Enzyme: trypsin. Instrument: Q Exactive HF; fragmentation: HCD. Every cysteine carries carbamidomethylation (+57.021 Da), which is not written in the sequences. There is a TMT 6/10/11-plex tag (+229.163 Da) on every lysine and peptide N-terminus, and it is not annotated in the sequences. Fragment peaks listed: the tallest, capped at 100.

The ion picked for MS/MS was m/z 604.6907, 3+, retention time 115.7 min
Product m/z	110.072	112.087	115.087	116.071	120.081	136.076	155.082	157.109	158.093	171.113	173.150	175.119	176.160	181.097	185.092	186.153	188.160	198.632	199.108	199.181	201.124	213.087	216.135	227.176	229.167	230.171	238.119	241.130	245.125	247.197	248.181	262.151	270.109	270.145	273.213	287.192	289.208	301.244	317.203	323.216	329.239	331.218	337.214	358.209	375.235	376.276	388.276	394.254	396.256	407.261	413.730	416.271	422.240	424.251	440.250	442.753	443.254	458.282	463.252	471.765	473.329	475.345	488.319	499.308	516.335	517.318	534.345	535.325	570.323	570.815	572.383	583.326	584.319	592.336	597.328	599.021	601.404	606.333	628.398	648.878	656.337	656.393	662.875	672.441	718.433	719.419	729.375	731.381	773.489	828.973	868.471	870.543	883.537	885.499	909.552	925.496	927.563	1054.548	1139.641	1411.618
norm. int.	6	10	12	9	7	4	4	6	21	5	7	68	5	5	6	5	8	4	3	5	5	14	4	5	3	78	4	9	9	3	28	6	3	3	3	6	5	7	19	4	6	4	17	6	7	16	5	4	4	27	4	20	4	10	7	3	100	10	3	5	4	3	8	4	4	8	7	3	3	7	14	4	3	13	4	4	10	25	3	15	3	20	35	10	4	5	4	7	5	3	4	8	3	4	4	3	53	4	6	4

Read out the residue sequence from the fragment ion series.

Neutral precursor mass: 1811.050 Da, from m/z 604.6907 at charge 3+.

y ladder from the C-terminus, baseline water + proton = 19.018:
y1 175.119: +156.101 = R
y2 262.151: +87.032 = S
y3 375.235: +113.084 = L/I
y4 488.319: +113.084 = L/I
y5 601.404: +113.085 = L/I
y6 672.441: +71.037 = A
y7 773.489: +101.048 = T
y8 870.543: +97.054 = P
y9 927.563: +57.020 = G
y11 1139.641: +212.078 = a gap that may be D + P (this step gives no order)
Remainder from the last y ion to MH+: 672.42 = an open gap

b ladder, starting at 1.007 for a proton, read from the N-terminus:
b1 317.203: +316.196 = S with the terminal +229.16
b2 416.271: +99.068 = V
b3 517.318: +101.047 = T
b? 885.499: +368.181 = an open gap

The complement of y 1139.641 lies 156.11 from b 517.318: R

What the steps support is SVTR<gap 212.078>GPTALLLSR; they leave the rest open. Any L could be I.

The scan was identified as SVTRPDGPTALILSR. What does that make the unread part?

212.078: PD, 212.080 by calculation
Its calculated mass is 1811.047 Da, and the precursor gives 1811.050.

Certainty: 0.99
Fragment matches: [(175.119, "y(1)"), (262.151, "y(2)"), (375.235, "y(3)"), (488.319, "y(4)"), (601.404, "y(5)"), (672.441, "y(6)"), (773.489, "y(7)"), (870.543, "y(8)"), (927.563, "y(9)"), (1139.641, "y(11)"), (570.323, "y(11)^2+"), (317.203, "b(1)"), (416.271, "b(2)"), (517.318, "b(3)"), (337.214, "b(4)^2+"), (885.499, "b(6)"), (443.254, "b(6)^2+"), (471.765, "b(7)^2+"), (570.815, "b(9)^2+"), (606.333, "b(10)^2+"), (662.875, "b(11)^2+"), (719.419, "b(12)^2+"), (157.109, "y(1)-18"), (158.093, "y(1)-17"), (245.125, "y(2)-17"), (358.209, "y(3)-17"), (909.552, "y(9)-18"), (499.308, "b(3)-18"), (656.393, "b(4)-17"), (868.471, "b(6)-17"), (925.496, "b(7)-17"), (463.252, "b(7)-17^2+"), (597.328, "b(10)-18^2+"), (289.208, "a(1)"), (388.276, "a(2)"), (155.082, "GP internal"), (171.113, "PT-28 internal"), (181.097, "PT-18 internal"), (185.092, "PD-28 internal"), (199.108, "PT internal"), (199.181, "LI-28 internal"), (201.124, "VT internal"), (213.087, "PD internal"), (227.176, "LI internal"), (270.109, "PDG internal"), (270.145, "PTA internal"), (112.087, "R-17 immonium"), (230.171, "cleaved tag")]